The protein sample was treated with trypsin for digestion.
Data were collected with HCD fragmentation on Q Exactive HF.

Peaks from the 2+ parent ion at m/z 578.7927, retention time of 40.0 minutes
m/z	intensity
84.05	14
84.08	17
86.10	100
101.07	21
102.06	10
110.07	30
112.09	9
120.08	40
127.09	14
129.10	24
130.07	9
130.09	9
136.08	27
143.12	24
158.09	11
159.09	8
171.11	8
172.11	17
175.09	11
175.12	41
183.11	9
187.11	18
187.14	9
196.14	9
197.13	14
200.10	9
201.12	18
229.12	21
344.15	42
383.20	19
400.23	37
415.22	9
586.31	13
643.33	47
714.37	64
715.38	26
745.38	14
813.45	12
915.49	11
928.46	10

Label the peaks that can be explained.
immonium L/I: 86.10
y7: 714.37
y6: 643.33
b3: 344.15
y1: 175.12
y4: 400.23
internal VA-28: 143.12
b2: 229.12
y4-17: 383.20
a2: 201.12
y5: 586.31
y8: 813.45
y1-17: 158.09
y9: 928.46
immonium R-17: 112.09
internal VA: 171.11
immonium W: 159.09

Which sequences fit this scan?
  LDDVAGWPGAR (confident, 99%)

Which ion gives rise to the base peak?
At m/z 86.10: immonium L/I, corresponding to the immonium ion of leucine or isoleucine.